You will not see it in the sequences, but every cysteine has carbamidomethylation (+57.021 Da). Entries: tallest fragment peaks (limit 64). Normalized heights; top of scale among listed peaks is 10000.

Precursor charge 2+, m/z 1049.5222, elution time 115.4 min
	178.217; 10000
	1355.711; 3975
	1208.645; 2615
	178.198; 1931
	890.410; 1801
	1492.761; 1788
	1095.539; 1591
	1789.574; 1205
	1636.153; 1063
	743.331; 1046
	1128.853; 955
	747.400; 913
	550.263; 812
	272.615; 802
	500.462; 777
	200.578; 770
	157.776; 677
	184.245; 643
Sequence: TFEDLHFLEELQLGHNR (90%)
Calculated mass: 2097.0280 Da
Explained intensity: 38%
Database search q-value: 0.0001
Neutral mass: 2097.030 Da
Residues whose order the peaks leave open: T1-L5, E9-R17
Ion assignments: [(1095.539, "y9"), (1208.645, "y10"), (1355.711, "y11"), (1492.761, "y12"), (743.331, "b6"), (890.410, "b7")]

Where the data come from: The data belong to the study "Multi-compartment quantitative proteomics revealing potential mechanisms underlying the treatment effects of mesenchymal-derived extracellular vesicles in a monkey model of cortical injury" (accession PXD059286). The biological source of the sample is Macaca mulatta. Experimental condition: material: depleted plasma; health: cortical injury of primary motor cortex; time: 14 days after injury (before second infusion). The proteins had been digested by trypsin. Mass spectrometer Orbitrap Fusion Lumos, fragmentation HCD.